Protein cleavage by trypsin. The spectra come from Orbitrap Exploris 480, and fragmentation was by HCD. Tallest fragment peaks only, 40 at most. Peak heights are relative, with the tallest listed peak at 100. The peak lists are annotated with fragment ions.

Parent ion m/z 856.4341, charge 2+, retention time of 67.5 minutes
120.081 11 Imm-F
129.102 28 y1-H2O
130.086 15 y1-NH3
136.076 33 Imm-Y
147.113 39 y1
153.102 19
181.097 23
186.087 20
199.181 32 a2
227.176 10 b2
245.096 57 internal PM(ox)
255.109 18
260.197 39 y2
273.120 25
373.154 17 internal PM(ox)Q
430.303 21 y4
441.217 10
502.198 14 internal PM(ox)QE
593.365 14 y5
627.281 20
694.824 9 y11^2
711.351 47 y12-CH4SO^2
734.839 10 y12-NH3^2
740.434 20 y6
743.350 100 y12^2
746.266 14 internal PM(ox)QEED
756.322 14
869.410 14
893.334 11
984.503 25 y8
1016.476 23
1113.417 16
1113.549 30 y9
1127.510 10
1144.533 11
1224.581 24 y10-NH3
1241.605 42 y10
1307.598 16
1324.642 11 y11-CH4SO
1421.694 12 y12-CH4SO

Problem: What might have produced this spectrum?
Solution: LLPM(ox)QEEDFYGILK
Reliability: 0.99
Likely co-fragmented peptide: ANSMYQFLEGEYMK/2 at m/z 855.88, with 186.087: b2; 273.120: b3; 441.217: y3; 627.281: y5; 756.322: y6; 869.410: y7; 1016.476: y8; 1144.533: y9; 1307.598: y10